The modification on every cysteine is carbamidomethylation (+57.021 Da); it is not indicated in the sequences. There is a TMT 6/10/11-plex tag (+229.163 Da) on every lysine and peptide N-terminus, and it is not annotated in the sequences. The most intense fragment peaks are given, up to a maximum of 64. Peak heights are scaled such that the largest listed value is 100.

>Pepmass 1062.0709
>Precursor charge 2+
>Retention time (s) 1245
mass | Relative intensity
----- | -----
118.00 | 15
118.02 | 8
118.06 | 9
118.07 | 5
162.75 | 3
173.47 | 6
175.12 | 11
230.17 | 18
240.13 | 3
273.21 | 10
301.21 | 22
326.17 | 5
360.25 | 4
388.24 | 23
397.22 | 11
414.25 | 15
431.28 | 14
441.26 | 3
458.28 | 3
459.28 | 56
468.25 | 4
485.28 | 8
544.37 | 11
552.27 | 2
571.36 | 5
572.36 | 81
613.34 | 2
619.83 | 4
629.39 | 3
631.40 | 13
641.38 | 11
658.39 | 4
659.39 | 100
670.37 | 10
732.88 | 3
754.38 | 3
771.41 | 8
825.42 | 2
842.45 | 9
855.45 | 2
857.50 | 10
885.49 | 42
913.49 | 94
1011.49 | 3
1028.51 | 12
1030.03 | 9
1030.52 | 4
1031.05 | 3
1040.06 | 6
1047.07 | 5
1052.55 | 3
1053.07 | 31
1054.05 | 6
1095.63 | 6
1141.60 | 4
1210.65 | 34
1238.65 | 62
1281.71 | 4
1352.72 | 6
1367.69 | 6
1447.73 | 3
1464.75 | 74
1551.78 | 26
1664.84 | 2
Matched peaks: 175.12 -> y1; 414.25 -> y4; 485.28 -> y5; 613.34 -> y6; 670.37 -> y7; 771.41 -> y8; 842.45 -> y9; 913.49 -> y10; 1028.51 -> y11; 1141.60 -> y12; 1238.65 -> y13; 619.83 -> y13^2; 1367.69 -> y14; 1464.75 -> y15; 732.88 -> y15^2; 1551.78 -> y16; 301.21 -> b1; 388.24 -> b2; 459.28 -> b3; 572.36 -> b4; 659.39 -> b5; 885.49 -> b7; 1095.63 -> b9; 1210.65 -> b10; 1352.72 -> b12; 397.22 -> y4-NH3; 468.25 -> y5-NH3; 825.42 -> y9-NH3; 1011.49 -> y11-NH3; 1447.73 -> y15-NH3; 441.26 -> b3-H2O; 641.38 -> b5-H2O; 273.21 -> a1; 360.25 -> a2; 431.28 -> a3; 544.37 -> a4; 631.40 -> a5; 857.50 -> a7; 1053.07 -> precursor-H2O^2; 240.13 -> APA internal; 326.17 -> PLD internal; 552.27 -> PEPLD internal; 230.17 -> cleaved tag
Best match: ASALSPEPLDAATGQAPAAR [0.99]
Mods: only the fixed ones; Monoisotopic mass: 2122.1221 Da; Error: +2.4 ppm; Explained intensity: 89%; Bond coverage: 17 of 19; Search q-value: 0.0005; Order not shown by the fragments: P17-A19

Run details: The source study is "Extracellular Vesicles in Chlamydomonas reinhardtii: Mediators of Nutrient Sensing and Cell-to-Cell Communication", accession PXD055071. The sample material stems from Chlamydomonas reinhardtii. The digest was prepared with trypsin. Peptides were fragmented with HCD and the spectra were recorded on Orbitrap Fusion.